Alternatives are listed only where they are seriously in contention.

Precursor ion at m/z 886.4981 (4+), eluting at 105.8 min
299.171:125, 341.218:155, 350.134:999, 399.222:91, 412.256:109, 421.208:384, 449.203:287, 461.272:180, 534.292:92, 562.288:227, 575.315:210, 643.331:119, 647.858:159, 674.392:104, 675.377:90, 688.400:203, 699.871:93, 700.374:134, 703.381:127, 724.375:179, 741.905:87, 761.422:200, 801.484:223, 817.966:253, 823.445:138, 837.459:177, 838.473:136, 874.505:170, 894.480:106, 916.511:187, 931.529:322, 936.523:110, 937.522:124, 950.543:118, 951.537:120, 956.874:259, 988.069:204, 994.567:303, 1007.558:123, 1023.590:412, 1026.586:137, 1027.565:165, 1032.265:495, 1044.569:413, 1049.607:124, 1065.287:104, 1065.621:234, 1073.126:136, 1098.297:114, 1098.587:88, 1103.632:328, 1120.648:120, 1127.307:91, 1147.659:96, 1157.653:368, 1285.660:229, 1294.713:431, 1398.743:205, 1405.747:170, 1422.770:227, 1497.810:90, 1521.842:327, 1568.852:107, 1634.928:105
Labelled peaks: y5 461.272, y6 +N 575.315, y7 +L 688.400, y8 +I 801.484, y9 +D 916.511, y10 +Q 1044.569, y11 +I 1157.653, y12 +H 1294.713, y12^2 647.858, y13 +Q 1422.770, y14 +V 1521.842, y14^2 761.422, y15 +I 1634.928, y15^2 817.966, y16^2 +L 874.505, y17^2 +N 931.529, y18^2 +I 988.069, y19^2 +A 1023.590, y20^2 +V 1073.126, y27^3 956.874, y28^3 +I 994.567, y29^3 +I 1032.265, y30^3 +V 1065.287, y31^3 +D 1103.632, y32^3 +A 1127.307, b3 +YAD 350.134, b4 +V 449.203, b5 +I 562.288, b6 +I 675.377, b12 1285.660, b12^2 643.331, b13 +L 1398.743, b13^2 699.871, b14 +V 1497.810, b15 +A 1568.852, y13-NH3 1405.747, y13-NH3^2 703.381, a4 421.208, a5 534.292, int. AIN 299.171, int. INL 341.218, int. ADVI 399.222, int. AINL 412.256, b13^2 isotope 700.374, y30^3 isotope 1065.621
Sequence: YADVIIPRGADNLVAINLIVQHIQDILNGGLSK
Confidence: 0.99
Modifications: none; Molecular formula: C159H264N44O47; Monoisotopic mass: 3541.9621 Da; Error: +0.4 ppm; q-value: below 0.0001; Precursor neutral mass: 3541.963 Da; Order not shown by the fragments: P7-N12, G29-K33

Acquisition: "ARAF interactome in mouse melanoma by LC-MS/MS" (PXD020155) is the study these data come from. The sample analysed here came from Mus musculus. The sample: strain: NRAS-mutated mouse melanoma cells; material: cultured melanoma cells; medium: HAM F-12 with 10% fetal bovine serum; extract: anti-ARAF immunoprecipitation, on-bead tryptic digest. Proteolysis was carried out with trypsin. The fragmentation method was HCD, and the measurements were made on Q Exactive HF-X.